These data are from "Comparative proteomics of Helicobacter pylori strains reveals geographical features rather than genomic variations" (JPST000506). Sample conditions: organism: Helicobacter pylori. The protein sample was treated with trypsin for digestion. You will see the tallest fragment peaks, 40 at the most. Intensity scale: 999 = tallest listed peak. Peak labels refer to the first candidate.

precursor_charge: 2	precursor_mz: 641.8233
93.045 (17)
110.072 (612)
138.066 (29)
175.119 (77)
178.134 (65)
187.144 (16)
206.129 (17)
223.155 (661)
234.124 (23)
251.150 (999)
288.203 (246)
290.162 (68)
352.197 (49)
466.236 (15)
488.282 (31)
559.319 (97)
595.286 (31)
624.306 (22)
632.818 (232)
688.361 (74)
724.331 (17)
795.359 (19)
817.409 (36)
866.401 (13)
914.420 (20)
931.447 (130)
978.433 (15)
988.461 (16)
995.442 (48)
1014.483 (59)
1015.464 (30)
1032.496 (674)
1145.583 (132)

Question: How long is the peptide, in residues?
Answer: 11 residues long.

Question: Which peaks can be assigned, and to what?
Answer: 110.07 -> Imm-H | 175.12 -> y1 | 223.16 -> a2 | 251.15 -> b2 | 288.20 -> y2 | 352.20 -> b3 | 466.24 -> b4 | 488.28 -> y4 | 559.32 -> y5 | 595.29 -> b5 | 632.82 -> precursor-H2O²⁺ | 688.36 -> y6 | 724.33 -> b6 | 795.36 -> b7 | 817.41 -> y7 | 866.40 -> b8 | 914.42 -> y8-NH3 | 931.45 -> y8 | 995.44 -> b9 | 1014.48 -> y9-H2O | 1015.46 -> y9-NH3 | 1032.50 -> y9 | 1145.58 -> y10

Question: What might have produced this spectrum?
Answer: HLTNEEAAEIR (confident, 99%)

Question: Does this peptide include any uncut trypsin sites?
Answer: No site was missed.

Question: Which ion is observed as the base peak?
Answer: m/z 251.150 is identified as b2, representing the first 2 residues (HL), charge 1+.

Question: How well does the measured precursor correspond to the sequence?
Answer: By calculation the m/z is 641.8229, which means an error of +0.6 ppm.